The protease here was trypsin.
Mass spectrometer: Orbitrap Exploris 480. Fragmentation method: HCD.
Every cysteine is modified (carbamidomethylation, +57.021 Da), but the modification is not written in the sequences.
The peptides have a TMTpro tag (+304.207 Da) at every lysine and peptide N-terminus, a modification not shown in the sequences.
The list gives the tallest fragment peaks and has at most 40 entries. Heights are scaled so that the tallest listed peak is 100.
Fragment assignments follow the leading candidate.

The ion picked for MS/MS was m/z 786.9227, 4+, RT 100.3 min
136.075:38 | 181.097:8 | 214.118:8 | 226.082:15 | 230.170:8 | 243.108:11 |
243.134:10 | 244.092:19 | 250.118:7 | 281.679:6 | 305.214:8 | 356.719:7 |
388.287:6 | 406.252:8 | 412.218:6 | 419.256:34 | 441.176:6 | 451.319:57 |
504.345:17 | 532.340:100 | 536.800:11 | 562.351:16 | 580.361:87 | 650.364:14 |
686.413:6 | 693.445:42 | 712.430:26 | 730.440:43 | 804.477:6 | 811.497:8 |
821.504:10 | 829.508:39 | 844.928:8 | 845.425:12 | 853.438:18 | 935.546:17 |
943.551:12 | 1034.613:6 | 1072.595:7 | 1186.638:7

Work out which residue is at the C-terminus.
K (lysine).

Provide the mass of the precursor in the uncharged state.
The calculation (m/z − 1.00728) × 4 returns 3143.662 Da.

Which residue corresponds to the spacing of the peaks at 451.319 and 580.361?
Gap 129.042: glutamate (E), residue mass 129.043.

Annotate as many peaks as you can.
451.32 (y1 +K) | 580.36 (y2 +E) | 693.45 (y3 +L) | 821.50 (y4 +Q) | 935.55 (y5 +N) | 1034.61 (y6 +V) | 419.26 (b1 +N) | 532.34 (b2 +I) | 730.44 (b4 +PT) | 829.51 (b5 +V) | 943.55 (b6 +N) | 1072.60 (b7 +E) | 1186.64 (b8 +N) | 562.35 (y2-H2O) | 281.68 (y2-H2O 2+) | 804.48 (y4-NH3) | 712.43 (b4-H2O) | 811.50 (b5-H2O) | 504.35 (a2) | 214.12 (internal VN) | 226.08 (internal NE-H2O) | 243.11 (internal NQ) | 243.13 (internal LE) | 244.09 (internal NE) | 412.22 (internal PTVN) | 441.18 (internal NYY) | 136.08 (imm. Y) | 305.21 (whole tag)

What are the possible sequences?
NIPTVNENLENYYLEVNQLEK
Chance of being right: 0.99

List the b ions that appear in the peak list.
b1, b2, b4, b5, b6, b7 and b8.

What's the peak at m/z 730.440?
At m/z 730.440: b4, corresponding to the first 4 residues (NIPT), charge 1+.